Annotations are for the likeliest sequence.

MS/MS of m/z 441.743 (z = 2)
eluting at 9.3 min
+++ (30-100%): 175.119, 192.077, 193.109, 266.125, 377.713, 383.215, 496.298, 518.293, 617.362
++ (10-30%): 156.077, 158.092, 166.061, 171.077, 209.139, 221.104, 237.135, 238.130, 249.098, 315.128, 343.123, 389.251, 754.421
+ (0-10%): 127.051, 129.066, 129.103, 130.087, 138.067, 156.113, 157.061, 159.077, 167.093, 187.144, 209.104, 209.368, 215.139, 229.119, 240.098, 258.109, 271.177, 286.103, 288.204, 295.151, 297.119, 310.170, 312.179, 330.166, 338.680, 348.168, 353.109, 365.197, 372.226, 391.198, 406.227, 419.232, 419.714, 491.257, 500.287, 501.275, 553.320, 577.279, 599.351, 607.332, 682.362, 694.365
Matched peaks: {"129.07": "b1", "158.09": "y1-NH3", "175.12": "y1", "187.14": "internal TL-CO", "209.14": "internal HV-CO", "215.14": "internal TL", "229.12": "internal VE", "237.14": "internal HV", "238.13": "a2", "266.13": "b2", "271.18": "y2-NH3", "288.20": "y2", "330.17": "internal VET", "365.20": "b3", "372.23": "y3-NH3", "377.71": "y6 2+", "389.25": "y3", "500.29": "y4-H2O", "518.29": "y4", "577.28": "b5-H2O", "599.35": "y5-H2O", "617.36": "y5", "754.42": "y6"}
Sequences that fit: {"[Carbamidomethyl]-AHVETLR": "high"}
Mods: carbamidomethylation on the N-terminus; Formula: C37H63N13O12; Share of listed intensity explained: 50%; From protein: Apolipoprotein A-I (APOA1, P15497); Precursor neutral mass: 881.471 Da; Order taken from the database: none

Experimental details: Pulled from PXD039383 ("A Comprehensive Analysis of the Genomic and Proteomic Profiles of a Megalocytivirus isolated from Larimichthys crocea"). The sample was obtained from Megalocytivirus sp. Lysis in urea/SDS buffer, reduction with DTT, alkylation with iodoacetamide, acetone precipitation, trypsin digestion, C18 desalting; nanoLC C18 with Q Exactive HF, data-dependent acquisition, m/z 350-1500. Recorded for this sample: strain: FD201807; material: supernatant of virus-infected cells; genome: OQ475017. Digestion protease: trypsin. MS2 spectra: HCD, acquired on Q Exactive HF.